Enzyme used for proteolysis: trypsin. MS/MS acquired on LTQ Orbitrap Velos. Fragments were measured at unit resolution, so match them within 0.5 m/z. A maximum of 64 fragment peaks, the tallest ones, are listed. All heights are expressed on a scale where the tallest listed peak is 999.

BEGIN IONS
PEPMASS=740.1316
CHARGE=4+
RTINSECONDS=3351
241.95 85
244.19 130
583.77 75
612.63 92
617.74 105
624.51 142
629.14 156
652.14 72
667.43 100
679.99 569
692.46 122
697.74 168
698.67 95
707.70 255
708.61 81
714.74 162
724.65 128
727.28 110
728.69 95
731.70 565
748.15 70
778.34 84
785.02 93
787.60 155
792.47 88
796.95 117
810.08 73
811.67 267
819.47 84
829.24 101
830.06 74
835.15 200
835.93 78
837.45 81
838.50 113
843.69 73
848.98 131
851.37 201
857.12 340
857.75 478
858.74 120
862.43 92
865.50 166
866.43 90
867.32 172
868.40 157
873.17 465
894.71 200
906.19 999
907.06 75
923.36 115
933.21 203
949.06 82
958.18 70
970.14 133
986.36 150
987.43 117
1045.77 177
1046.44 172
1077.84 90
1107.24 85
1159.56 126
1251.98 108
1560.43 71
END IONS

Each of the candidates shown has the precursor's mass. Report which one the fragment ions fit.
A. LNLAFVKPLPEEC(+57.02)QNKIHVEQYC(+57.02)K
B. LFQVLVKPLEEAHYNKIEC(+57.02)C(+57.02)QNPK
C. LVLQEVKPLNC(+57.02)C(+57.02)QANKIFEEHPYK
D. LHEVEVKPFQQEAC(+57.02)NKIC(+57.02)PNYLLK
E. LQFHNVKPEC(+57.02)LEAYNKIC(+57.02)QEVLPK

E, that is, LQFHNVKPEC(+57.02)LEAYNKIC(+57.02)QEVLPK. Ion types: b and y; matched: 10 for A, 5 for B, 6 for C, 7 for D and 18 for E.

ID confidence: 99%
Annotated peaks: 241.95 is b2, 244.19 is y2, 697.74 is y17+++, 731.70 is y12++, 748.15 is b12++, 811.67 is y20+++, 843.69 is y14-H2O++, 857.12 is y21+++, 865.50 is b14++, 867.32 is b7, 873.17 is y7, 906.19 is y22+++, 933.21 is y15++, 949.06 is y23+++, 986.36 is y8 or b16++, 1045.77 is y17++, 1159.56 is y19++, 1251.98 is b20++